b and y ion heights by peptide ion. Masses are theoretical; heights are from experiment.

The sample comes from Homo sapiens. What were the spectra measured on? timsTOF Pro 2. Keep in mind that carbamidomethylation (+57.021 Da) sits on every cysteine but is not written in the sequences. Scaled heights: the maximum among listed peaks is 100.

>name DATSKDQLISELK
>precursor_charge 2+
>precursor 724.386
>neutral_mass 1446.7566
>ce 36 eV
mz | rel_int [%] | Ion
503.246 | 100 | b5
389.239 | 70 | y3
746.332 | 26 | b7
476.271 | 24 | y4
375.151 | 14 | b4
589.356 | 13 | y5
945.525 | 11 | y8
1301.658 | 11 | b12

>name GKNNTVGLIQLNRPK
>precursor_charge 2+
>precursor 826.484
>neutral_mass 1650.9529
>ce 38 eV
mz | rel_int [%] | Ion
897.515 | 100 | b9
627.394 | 98 | y5
755.452 | 94 | y6
981.620 | 53 | y8
414.210 | 52 | b4
614.326 | 47 | b6
514.310 | 38 | y4
244.166 | 36 | y2
1408.802 | 36 | b13
400.267 | 35 | y3
1038.642 | 20 | y9
1137.710 | 17 | y10

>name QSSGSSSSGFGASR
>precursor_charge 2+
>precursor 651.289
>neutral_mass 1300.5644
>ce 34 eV
mz | rel_int [%] | Ion
594.299 | 100 | y6
1086.481 | 48 | y12
303.130 | 47 | b3
855.396 | 41 | y9
999.449 | 38 | y11
942.428 | 28 | y10
681.331 | 19 | y7
768.363 | 18 | y8
390.210 | 15 | y4
534.215 | 15 | b6
447.183 | 14 | b5
1173.513 | 10 | y13
1040.428 | 8 | b12

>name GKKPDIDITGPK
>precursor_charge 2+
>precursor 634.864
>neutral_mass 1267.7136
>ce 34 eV
mz | rel_int [%] | Ion
955.509 | 100 | y9
402.235 | 42 | y4
515.319 | 27 | y5
630.346 | 25 | y6
301.187 | 18 | y3
754.409 | 16 | b7
968.541 | 14 | b9
314.219 | 10 | b3
743.430 | 10 | y7
1083.604 | 9 | y10
858.457 | 5 | y8
1025.563 | 4 | b10

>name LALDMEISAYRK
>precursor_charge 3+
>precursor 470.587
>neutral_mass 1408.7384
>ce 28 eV
mz | rel_int [%] | Ion
624.346 | 100 | y5
537.314 | 42 | y4
544.280 | 36 | b5
737.430 | 35 | y6
866.473 | 27 | y7
556.774 | 16 | y9^2+
369.219 | 16 | y6^2+
499.260 | 13 | y8^2+
466.277 | 12 | y3
1112.541 | 12 | y9
673.323 | 8 | b6
303.214 | 6 | y2
413.239 | 6 | b4
997.514 | 5 | y8

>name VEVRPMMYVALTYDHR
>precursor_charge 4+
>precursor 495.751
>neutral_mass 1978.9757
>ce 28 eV
mz | rel_int [%] | Ion
590.268 | 100 | y4
691.316 | 73 | y5
312.178 | 59 | y2
712.381 | 47 | b6
581.341 | 46 | b5
346.162 | 43 | y5^2+
1006.485 | 42 | b8
875.437 | 39 | y7
1176.590 | 34 | b10
427.205 | 30 | y3
843.422 | 30 | b7
229.118 | 30 | b2
876.440 | 29 | y14^2+
1105.553 | 24 | b9
484.288 | 18 | b4
804.400 | 16 | y6
974.505 | 16 | y8
438.222 | 7 | y7^2+

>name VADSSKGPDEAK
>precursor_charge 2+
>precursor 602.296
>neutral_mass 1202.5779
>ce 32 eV
mz | rel_int [%] | Ion
616.294 | 100 | y6
286.140 | 53 | b3
588.299 | 49 | b6
218.150 | 39 | y2
373.172 | 35 | b4
559.272 | 30 | y5
1033.480 | 27 | y10
986.443 | 25 | b10
347.193 | 23 | y3
1104.517 | 19 | y11
744.389 | 7 | y7
831.421 | 7 | y8
1057.480 | 7 | b11

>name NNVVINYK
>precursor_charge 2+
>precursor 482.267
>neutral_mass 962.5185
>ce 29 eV
mz | rel_int [%] | Ion
310.176 | 100 | y2
849.483 | 62 | y7
537.303 | 56 | y4
735.440 | 52 | y6
636.372 | 51 | y5
229.093 | 34 | b2
427.230 | 31 | b4
328.162 | 30 | b3
424.219 | 19 | y3

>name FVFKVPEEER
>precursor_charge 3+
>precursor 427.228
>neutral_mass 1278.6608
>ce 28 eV
mz | rel_int [%] | Ion
247.144 | 100 | b2
304.162 | 90 | y2
562.247 | 83 | y4
659.299 | 74 | y5
433.204 | 58 | y3
886.463 | 39 | y7
758.368 | 31 | y6